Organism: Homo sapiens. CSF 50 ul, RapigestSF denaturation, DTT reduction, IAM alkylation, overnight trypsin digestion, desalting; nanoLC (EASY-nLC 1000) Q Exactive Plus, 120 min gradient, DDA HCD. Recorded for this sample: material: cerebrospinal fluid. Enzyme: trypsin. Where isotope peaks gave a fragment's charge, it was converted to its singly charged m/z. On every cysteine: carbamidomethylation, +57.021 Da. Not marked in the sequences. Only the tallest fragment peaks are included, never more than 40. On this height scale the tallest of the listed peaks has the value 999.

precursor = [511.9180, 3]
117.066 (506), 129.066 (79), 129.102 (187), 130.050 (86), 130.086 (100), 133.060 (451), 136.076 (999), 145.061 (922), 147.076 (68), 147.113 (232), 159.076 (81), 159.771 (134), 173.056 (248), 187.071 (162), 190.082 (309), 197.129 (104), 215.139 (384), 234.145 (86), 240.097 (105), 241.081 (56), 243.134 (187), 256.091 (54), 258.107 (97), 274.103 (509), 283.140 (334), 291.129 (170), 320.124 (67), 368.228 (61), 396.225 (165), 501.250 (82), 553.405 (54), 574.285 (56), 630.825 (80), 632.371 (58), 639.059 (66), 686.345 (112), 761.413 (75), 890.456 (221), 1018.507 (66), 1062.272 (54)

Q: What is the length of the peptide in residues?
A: It has 13 residues.

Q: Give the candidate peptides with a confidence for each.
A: SGELEQEEERLSK
Estimated confidence: almost certain
Alternative assignments: n/a

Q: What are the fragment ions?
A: 147.11 = y1, 234.15 = y2, 632.37 = y5, 761.41 = y6, 890.46 = y7, 1018.51 = y8, 574.29 = y9^2, 630.83 = y10^2, 145.06 = b2, 274.10 = b3, 129.10 = y1-H2O, 130.09 = y1-NH3, 501.25 = y8-NH3^2, 686.35 = y11-H2O^2, 256.09 = b3-H2O, 117.07 = a2, 159.08 = int GE-CO, 187.07 = int GE, 215.14 = int EL-CO, 240.10 = int EQ-H2O, 243.13 = int EL, 258.11 = int EQ

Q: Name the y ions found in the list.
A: y1, y2, y5, y6, y7, y8, y9 and y10.

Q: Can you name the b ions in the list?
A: b2 and b3.

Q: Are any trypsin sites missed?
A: Yes, 1; the enzyme did not cut after R10.

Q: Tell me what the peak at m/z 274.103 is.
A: You are looking at b3 at m/z 274.103, which corresponds to the first 3 residues (SGE), charge 1+.